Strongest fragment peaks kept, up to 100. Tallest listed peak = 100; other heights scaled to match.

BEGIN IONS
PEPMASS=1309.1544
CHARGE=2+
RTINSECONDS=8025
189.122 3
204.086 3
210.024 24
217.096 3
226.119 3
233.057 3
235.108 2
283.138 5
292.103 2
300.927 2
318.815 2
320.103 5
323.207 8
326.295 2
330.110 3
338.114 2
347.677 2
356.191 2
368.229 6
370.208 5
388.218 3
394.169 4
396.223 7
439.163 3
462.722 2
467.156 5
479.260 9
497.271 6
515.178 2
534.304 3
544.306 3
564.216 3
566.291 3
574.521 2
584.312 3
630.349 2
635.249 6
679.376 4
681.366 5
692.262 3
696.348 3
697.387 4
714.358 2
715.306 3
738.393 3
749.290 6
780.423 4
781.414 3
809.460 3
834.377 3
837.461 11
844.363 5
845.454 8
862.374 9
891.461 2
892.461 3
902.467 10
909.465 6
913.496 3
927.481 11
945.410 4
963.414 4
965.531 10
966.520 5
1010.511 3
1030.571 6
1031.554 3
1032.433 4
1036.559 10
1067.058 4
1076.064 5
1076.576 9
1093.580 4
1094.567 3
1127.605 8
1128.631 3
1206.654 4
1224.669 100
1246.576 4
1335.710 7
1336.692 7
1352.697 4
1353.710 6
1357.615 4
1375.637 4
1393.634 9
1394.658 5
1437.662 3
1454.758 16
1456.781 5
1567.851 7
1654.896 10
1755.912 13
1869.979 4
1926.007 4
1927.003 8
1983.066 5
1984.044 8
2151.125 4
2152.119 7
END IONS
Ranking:
#1 FSCEPAGGLTSLTEPPKGPGFGVQAGL - 99%
Modifications: none; Bond coverage: 20 of 26; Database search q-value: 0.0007; Source protein: NADH dehydrogenase [ubiquinone] flavoprotein 2, mitochondrial (NDUFV2, P19404); Stretches of unproven order: F1-S2, P19-F21, G22-V23, Q24-A25, G26-L27
Peaks accounted for: y2 at 189.122; b2-H2O at 217.096; internal-PAG at 226.119; internal-CE at 233.057; b2 at 235.108; internal-PAGG at 283.138; b3-H2O at 320.103; internal-PPK at 323.207; internal-CEP at 330.110; b3 at 338.114; internal-GVQA at 356.191; y4-H2O at 370.208; y4 at 388.218; internal-PAGGL at 396.223; a4 at 439.163; b4 at 467.156; internal-PAGGLT at 497.271; internal-PPKGPG at 534.304; y6 at 544.306; b5 at 564.216; b6 at 635.249; b7 at 692.262; b8 at 749.290; a9 at 834.377; b9-H2O at 844.363; y9 at 845.454; b9 at 862.374; y10 at 902.467; b10-H2O at 945.410; b10 at 963.414; y11 at 1030.571; b11-H2O at 1032.433; y23-H2O²⁺ at 1067.058; y23²⁺ at 1076.064; y12 at 1127.605; y13 at 1224.669; b13-H2O at 1246.576; y14-H2O at 1335.710; y14-NH3 at 1336.692; y14 at 1353.710; b14-H2O at 1375.637; b14 at 1393.634; y15 at 1454.758; y16 at 1567.851; y17 at 1654.896; y18 at 1755.912; y20 at 1926.007; y20+i at 1927.003; y21 at 1983.066; y23 at 2151.125; y23+i at 2152.119

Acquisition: The study covers Homo sapiens and Mus musculus. Peptides were produced with trypsin as the protease. Data were collected on Q Exactive.